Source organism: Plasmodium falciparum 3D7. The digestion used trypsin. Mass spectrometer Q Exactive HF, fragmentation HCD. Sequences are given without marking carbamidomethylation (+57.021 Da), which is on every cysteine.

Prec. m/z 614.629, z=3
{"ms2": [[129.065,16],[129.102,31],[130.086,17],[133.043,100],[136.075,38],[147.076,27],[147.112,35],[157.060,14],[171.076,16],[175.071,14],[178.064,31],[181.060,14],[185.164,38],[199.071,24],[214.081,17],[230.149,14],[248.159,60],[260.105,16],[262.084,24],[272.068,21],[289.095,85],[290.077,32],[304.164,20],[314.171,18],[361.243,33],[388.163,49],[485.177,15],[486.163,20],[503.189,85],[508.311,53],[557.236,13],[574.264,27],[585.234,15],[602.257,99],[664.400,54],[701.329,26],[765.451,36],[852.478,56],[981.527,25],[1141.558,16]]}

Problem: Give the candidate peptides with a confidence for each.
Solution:
- CQVDVVCESTGVFLTK (99%)

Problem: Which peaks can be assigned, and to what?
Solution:
129.102  y1-H2O
130.086  y1-NH3
133.043  a1
147.112  y1
230.149  y2-H2O
248.159  y2
260.105  internal VC
262.084  internal CE-CO
272.068  b2-NH3
289.095  b2
290.077  internal CE
304.164  internal GVF
314.171  internal VDV
361.243  y3
388.163  b3
485.177  b4-H2O
486.163  b4-NH3
503.189  b4
508.311  y4
574.264  a5
585.234  b5-NH3
602.257  b5
664.400  y6
701.329  b6
765.451  y7
852.478  y8
981.527  y9
1141.558  y10